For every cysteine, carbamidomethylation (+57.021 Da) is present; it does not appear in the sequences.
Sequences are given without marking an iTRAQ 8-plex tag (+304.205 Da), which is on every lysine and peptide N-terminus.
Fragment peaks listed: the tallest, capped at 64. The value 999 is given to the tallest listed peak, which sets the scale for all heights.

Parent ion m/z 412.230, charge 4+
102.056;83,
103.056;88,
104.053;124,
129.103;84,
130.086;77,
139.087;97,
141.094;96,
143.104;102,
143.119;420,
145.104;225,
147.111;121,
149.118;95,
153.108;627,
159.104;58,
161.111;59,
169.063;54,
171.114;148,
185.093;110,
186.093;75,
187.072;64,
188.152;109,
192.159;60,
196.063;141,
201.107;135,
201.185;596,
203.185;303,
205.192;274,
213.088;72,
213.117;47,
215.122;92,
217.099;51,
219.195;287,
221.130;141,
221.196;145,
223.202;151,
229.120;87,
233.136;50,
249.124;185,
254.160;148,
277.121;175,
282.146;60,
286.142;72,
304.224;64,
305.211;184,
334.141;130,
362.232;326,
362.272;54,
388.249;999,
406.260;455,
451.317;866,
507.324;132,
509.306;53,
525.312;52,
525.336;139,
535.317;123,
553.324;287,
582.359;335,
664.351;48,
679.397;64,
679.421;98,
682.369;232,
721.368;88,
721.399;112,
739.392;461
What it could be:
* TFEGIDPMK (99%)
Mods: only the fixed ones
Formula: C60[13C]14H120N16[15N]2O21S
Source protein: Rab GDP dissociation inhibitor (GDI2, A0ABI7Y7N5)
Species: Felis catus
Annotated peaks:
y1+: 451.32
y2+: 582.36
b1+: 406.26
b2+: 553.32
b3+: 682.37
b4+: 739.39
b2-H2O+: 535.32
b3-H2O+: 664.35
a2+: 525.34
int(GID): 286.14
int(FEG): 334.14
imm(E): 102.06
imm(M): 104.05
whole tag: 305.21

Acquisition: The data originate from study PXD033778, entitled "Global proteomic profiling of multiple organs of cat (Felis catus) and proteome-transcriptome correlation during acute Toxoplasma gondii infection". organism=Felis catus. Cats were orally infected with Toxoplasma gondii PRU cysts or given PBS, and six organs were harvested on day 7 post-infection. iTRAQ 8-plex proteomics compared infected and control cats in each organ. Sample conditions: time: 7 days post-infection. Digestion protease: trypsin. These spectra were measured on TripleTOF 5600.